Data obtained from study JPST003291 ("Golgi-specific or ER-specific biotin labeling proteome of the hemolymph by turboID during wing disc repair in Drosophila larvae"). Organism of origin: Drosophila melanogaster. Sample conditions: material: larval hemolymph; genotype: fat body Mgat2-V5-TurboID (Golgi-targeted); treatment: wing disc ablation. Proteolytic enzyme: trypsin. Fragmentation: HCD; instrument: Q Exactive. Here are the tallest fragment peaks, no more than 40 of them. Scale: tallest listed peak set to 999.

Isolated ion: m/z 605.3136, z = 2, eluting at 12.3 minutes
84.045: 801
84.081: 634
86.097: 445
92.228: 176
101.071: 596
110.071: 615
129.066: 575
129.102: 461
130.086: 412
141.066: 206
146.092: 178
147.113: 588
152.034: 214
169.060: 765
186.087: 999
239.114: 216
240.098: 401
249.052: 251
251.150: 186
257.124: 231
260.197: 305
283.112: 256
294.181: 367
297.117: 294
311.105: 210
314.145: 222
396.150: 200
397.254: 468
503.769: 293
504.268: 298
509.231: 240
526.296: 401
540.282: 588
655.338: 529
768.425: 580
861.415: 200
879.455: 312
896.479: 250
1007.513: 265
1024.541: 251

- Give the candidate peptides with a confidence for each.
  GQQQLEEHIK (99%)

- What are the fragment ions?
  E-H2O immonium (84.045), K-NH3 immonium (84.081), L/I immonium (86.097), Q immonium (101.071), H immonium (110.071), y1-H2O (129.102), y1-NH3 (130.086), y1 (147.113), b2-NH3 (169.060), b2 (186.087), int. HI (251.150), int. QQ (257.124), y2 (260.197), b3-NH3 (297.117), b3 (314.145), int. EEH (396.150), y3 (397.254), y8-H2O 2+ (503.769), y8-H2O 2+ isotope (504.268), int. LEEH (509.231), y4 (526.296), y5 (655.338), y6 (768.425), y7-NH3 (879.455), y7 (896.479), y8-NH3 (1007.513), y8 (1024.541)

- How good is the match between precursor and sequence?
  That is an error of -1.9 ppm, since the calculated m/z is 605.3148.

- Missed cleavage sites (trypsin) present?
  Zero.

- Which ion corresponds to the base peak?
  m/z 186.087 is identified as b2, representing the first 2 residues (GQ), charge 1+.

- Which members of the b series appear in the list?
  b2 and b3.